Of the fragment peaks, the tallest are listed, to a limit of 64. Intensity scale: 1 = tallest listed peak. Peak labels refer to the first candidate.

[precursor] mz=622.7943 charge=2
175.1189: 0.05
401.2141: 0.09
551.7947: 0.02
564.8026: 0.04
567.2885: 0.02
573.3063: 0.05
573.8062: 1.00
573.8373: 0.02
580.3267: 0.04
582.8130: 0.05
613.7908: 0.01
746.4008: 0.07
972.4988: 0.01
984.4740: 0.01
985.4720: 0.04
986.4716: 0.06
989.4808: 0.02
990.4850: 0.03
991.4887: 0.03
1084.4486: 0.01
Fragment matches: 175.1189 [y_1 +R]; 401.2141 [y_3 +PE]; 580.3267 [b_3 +[+304.2071]-SST]; 567.2885 [y_5-98]; 746.4008 [b_5-98]; 972.4988 [b_7-98]; 573.8062 [parent-98(2+)]; 613.7908 [parent-18(2+)]
Peptide call: [+304.2071]-SSTPS[+79.9663]PER, probability 0.35

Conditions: The biological material was derived from Mus musculus. Sample conditions: extract: streptavidin-enriched biotinylated proteins. Peptides were generated by digestion with trypsin. Ion dissociation was performed by HCD.